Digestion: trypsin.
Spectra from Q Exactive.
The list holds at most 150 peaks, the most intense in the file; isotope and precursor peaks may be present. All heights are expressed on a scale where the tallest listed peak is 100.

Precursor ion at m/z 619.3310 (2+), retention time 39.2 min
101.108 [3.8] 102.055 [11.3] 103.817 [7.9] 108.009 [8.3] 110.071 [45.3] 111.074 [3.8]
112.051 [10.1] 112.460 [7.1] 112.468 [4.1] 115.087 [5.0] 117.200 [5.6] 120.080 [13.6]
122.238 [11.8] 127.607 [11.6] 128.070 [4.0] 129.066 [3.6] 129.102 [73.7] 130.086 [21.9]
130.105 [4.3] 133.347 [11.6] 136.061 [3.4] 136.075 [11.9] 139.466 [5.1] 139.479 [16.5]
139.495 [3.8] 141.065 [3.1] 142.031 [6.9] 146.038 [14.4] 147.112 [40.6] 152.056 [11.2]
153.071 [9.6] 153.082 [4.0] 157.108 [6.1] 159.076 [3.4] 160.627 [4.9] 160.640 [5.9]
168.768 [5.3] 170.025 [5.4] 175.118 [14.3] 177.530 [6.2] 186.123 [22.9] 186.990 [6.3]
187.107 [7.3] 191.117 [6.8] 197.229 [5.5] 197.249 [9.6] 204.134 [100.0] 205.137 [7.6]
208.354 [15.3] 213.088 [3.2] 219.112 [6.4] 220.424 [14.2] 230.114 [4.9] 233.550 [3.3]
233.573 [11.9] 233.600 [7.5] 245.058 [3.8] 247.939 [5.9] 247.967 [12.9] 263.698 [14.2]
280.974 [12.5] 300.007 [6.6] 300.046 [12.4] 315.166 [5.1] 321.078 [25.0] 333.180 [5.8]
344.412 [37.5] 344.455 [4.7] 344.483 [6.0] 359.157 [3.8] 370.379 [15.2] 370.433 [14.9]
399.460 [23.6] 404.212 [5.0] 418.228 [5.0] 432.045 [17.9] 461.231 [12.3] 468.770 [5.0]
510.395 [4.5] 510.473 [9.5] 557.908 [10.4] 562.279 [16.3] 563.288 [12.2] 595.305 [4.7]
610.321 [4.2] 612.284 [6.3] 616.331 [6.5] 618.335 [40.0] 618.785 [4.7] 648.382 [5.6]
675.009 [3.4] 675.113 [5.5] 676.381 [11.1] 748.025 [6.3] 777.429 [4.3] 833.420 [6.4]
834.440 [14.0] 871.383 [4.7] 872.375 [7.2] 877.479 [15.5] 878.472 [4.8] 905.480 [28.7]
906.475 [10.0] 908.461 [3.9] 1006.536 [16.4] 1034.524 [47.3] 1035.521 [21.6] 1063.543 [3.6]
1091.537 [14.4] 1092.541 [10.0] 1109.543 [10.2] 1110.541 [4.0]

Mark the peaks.
y1 +K (147.112), y2 +G (204.134), y3 +E (333.180), y4 +A (404.212), y5 +G (461.231), y6 +T (562.279), b6 (676.381), b7 +T (777.429), b8 +G (834.440), b9 +A (905.480), b10 +E (1034.524), b11 +G (1091.537), y1-H2O (129.102), y1-NH3 (130.086), y2-H2O (186.123), y2-NH3 (187.107), y3-H2O (315.166), y11-H2O (1063.543), a6 (648.382), a9 (877.479), precursor-H2O 2+ (610.321), int. TGA (230.114), int. TGAE (359.157), imm(K) (101.108), imm(E) (102.055), imm(Y) (136.075), y1-H2O 13C (130.105), y2 13C (205.137), b10 13C (1035.521), b11 13C (1092.541)

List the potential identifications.
RYTAAITGAEGK
Posterior probability: 99%